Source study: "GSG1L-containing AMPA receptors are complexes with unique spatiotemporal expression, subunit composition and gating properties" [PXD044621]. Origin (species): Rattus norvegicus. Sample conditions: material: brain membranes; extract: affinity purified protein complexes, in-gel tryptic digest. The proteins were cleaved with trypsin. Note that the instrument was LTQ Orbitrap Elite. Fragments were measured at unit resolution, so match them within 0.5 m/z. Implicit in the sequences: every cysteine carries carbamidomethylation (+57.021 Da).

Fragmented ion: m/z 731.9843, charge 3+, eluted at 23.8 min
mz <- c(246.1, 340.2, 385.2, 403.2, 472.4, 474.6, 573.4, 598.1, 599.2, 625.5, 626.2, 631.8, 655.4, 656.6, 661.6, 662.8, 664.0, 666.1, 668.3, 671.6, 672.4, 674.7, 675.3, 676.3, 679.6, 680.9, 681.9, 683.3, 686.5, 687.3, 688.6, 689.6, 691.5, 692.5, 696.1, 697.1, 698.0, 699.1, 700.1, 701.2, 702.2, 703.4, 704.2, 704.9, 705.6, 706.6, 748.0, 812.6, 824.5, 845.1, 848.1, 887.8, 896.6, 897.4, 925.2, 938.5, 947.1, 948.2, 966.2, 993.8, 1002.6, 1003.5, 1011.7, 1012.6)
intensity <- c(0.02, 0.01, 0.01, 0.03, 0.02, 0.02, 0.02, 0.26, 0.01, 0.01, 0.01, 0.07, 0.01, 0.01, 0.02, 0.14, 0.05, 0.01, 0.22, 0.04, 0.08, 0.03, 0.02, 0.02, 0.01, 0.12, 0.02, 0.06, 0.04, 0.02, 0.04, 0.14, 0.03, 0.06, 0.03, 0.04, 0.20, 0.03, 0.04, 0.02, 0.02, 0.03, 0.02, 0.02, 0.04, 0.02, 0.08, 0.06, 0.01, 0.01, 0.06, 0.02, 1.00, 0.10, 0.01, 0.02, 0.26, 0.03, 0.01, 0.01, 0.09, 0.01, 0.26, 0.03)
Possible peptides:
  TAETPAECQEECSKTPEAR | near certain, 99%
Elemental formula: C86H140N26O37S2 | Monoisotopic mass: 2192.9314 Da | Cleavages seen: 7 of 18 | From protein: Tankyrase 1 binding protein 1 (Tnks1bp1, D3ZF26) | Residues: 219-237 | Species: Rattus norvegicus
Fragment matches: y2 246.1, b4 403.2, y15+++ 598.1, b7 700.1, b7 iso1 701.2, y13++ 812.6, y14++ 848.1, y15++ 896.6, y16++ 947.1, y17-H2O++ 1002.6, y17++ 1011.7